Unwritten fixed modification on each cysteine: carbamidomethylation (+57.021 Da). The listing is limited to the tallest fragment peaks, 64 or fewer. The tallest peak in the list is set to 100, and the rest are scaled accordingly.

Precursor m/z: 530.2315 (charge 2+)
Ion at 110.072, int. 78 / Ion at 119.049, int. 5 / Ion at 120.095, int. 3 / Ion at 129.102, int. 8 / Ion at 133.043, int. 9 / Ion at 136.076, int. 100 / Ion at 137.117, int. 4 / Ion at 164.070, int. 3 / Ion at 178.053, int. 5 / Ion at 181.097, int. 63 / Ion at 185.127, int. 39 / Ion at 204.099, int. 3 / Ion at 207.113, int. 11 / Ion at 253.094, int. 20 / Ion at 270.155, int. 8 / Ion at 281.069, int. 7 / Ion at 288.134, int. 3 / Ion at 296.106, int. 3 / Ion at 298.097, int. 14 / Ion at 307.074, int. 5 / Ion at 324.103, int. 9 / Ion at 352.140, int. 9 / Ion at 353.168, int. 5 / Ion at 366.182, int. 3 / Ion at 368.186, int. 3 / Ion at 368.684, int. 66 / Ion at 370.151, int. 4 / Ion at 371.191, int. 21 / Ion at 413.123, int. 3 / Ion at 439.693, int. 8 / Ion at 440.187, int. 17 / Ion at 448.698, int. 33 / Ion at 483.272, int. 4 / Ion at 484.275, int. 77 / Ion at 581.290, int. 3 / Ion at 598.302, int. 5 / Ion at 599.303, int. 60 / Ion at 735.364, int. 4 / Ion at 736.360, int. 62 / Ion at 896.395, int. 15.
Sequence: YCHDLGER(+10) (high)
Molecular formula: C37[13C]6H64N10[15N]4O15S
Calculated mass: 1058.4479 Da
Matched intensity: 80%
From protein: Myb-binding protein 1A (MYBBP1A, Q9BQG0)
Organism: Homo sapiens
Observed mass: 1058.448 Da
Order taken from the database: G6-E7
Ions assigned: 136.076 (immonium Y) | 110.072 (immonium H) | 484.275 (y4) | 368.684 (y6^2+) | 736.360 (y6) | 599.303 (y5) | 185.127 (y1) | 448.698 (y7^2+) | 371.191 (y3) | 253.094 (HD internal) | 440.187 (y7-17^2+) | 896.395 (y7) | 298.097 (CH internal) | 133.043 (immonium C(cam)) | 324.103 (b2) | 439.693 (y7-18^2+) | 413.123 (CHD internal) | 581.290 (y5-18) | 296.106 (a2)

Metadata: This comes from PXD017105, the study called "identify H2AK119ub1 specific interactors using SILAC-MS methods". Species: Homo sapiens. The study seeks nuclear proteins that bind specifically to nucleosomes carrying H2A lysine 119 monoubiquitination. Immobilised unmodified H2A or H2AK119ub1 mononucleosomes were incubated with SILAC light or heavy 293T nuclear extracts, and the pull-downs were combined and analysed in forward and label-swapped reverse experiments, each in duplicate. Experimental condition: strain: HEK293T; material: nuclear extract pull-down; extract: mononucleosome pull-down, in-gel digest; bait: H2AK119ub1 mononucleosome and unmodified H2A mononucleosome mixed. Proteolytic enzyme: trypsin. Data were collected with HCD fragmentation on Q Exactive.